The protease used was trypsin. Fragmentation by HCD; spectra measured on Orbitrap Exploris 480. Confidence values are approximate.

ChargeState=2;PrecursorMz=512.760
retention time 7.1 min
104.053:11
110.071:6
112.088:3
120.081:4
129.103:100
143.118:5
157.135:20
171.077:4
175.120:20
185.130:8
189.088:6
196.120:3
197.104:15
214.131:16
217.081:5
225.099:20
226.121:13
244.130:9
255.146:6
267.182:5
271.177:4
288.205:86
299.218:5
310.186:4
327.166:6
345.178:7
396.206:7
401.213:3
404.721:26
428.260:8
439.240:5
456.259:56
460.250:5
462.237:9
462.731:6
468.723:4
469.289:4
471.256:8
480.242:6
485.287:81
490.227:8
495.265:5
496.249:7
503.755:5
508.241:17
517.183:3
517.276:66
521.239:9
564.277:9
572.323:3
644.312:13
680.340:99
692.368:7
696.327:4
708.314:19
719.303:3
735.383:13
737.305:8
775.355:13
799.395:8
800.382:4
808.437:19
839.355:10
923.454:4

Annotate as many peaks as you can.
175.120 = y1 +R; 288.205 = y2 +L; 460.250 = y4 +GD; 517.276 = y5 +G; 680.340 = y6 +Y; 808.437 = y7 +K; 404.721 = y7^2+; 923.454 = y8 +D; 462.237 = y8^2+; 217.081 = b2 +TD; 345.178 = b3 +K; 508.241 = b4 +Y; 737.305 = b7 +GGD; 271.177 = y2-NH3; 396.206 = y7-NH3^2+; 327.166 = b3-H2O; 490.227 = b4-H2O; 719.303 = b7-H2O; 189.088 = a2; 503.755 = p-H2O^2+; 244.130 = internal DK; 112.088 = imm. R-NH3

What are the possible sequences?
TDKYGGDLR (prob. 0.99)

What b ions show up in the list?
b2, b3, b4 and b7.

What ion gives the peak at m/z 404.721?
The m/z 404.721 peak is y7^2+, meaning the last 7 residues (KYGGDLR), charge 2+.

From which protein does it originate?
NADH oxidase (DEACI_0915, A0A8S0VW01), residues 192 to 200.

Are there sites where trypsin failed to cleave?
No cut occurred after K3, so the count is 1.